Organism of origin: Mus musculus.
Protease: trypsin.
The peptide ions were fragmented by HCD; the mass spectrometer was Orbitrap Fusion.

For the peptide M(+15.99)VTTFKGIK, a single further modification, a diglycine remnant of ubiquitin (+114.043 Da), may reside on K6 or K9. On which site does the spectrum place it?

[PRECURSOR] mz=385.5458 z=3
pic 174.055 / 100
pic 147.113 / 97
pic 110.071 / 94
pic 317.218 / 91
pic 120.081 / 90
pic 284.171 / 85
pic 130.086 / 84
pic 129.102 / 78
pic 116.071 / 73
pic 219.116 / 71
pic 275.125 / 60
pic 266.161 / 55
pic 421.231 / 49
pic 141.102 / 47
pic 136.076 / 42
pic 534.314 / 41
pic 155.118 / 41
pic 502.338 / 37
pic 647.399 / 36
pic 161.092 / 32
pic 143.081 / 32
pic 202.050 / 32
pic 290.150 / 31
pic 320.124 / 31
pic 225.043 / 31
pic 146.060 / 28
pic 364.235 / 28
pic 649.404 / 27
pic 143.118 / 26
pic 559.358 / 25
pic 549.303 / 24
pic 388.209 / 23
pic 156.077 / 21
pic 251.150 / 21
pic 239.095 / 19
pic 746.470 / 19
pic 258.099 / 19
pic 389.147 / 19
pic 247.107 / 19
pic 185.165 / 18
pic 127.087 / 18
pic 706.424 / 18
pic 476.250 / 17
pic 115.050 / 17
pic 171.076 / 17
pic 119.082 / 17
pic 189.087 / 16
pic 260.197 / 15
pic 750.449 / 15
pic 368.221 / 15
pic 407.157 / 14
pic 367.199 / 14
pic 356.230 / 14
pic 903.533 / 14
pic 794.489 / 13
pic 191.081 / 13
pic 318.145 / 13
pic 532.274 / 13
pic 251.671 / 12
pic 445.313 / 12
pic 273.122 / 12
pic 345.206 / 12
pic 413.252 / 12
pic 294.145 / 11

Checked against y1 at 147.113, y2 at 260.197 and y3 at 317.218: K6 fits, no fit for K9. The answer is K6, corresponding to M(+15.99)VTTFK(+114.04)GIK.

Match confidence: 99%
Ions assigned: y1 (147.113); y3 (317.218); imm. F (120.081); y1-NH3 (130.086); y1-H2O (129.102); a2 (219.116); y4 (559.358); y5 (706.424); y2 (260.197); b5-CH4SO (532.274); y5-NH3^2 (345.206); K(+114.04)GI internal (413.252)